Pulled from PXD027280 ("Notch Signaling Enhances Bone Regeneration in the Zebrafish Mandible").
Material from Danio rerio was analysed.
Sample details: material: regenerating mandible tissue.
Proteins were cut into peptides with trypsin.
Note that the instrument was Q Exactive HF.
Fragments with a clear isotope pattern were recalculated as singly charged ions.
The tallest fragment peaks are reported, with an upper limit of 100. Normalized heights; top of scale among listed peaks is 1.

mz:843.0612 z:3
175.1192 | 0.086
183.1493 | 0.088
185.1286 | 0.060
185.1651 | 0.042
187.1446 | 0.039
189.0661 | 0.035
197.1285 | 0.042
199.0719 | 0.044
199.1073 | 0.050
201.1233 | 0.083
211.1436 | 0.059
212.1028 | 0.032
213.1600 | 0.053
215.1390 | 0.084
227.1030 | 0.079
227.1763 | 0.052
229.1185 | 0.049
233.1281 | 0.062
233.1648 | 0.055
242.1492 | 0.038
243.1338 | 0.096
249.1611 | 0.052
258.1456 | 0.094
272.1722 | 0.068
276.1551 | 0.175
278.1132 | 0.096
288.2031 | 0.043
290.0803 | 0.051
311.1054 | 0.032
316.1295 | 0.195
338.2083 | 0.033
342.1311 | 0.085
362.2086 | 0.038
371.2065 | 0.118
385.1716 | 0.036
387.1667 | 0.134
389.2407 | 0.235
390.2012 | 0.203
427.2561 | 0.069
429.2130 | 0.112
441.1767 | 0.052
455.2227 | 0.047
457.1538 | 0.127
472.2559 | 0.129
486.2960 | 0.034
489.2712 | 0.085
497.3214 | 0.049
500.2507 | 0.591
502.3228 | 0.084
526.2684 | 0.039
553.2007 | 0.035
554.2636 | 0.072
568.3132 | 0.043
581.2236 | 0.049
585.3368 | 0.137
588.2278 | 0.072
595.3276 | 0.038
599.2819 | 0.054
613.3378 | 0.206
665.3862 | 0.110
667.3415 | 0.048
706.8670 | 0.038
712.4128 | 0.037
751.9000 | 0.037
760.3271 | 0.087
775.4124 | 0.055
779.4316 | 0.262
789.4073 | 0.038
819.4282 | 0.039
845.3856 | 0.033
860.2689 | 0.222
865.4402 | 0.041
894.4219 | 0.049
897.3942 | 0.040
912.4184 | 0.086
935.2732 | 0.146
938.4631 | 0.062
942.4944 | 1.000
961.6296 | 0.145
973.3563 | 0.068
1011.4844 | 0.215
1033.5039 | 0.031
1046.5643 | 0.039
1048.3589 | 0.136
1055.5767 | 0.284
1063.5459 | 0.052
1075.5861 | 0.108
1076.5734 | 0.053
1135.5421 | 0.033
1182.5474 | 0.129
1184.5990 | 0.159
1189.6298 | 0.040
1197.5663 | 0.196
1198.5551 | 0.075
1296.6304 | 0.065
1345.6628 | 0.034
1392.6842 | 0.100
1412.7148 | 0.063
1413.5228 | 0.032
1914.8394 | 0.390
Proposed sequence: LAWEIPEDDGGC[Carbamidomethyl]EIYNYIIEK
Estimated confidence: 99%
Chemical formula: C114H167N25O38S | Precursor mass error: -0.3 ppm | Bonds covered: 11 of 20 | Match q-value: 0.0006 | Species: Danio rerio | Precursor neutral mass: 2526.162 Da
Peak assignments:
y7 942.4944
b4 500.2507
y16 1914.8394
y8 1055.5767
y6 779.4316
y3 389.2407
b5 613.3378
y2 276.1551
a5 585.3368
internal AWE 387.1667
a4 472.2559
internal PEDD 457.1538
b3 371.2065
internal WEI 429.2130
y5 665.3862
y2-18 258.1456
internal PED 342.1311
y4 502.3228
internal IYNY 554.2636
b2 185.1286
internal YNY 441.1767
internal WEIP 526.2684
b5-18 595.3276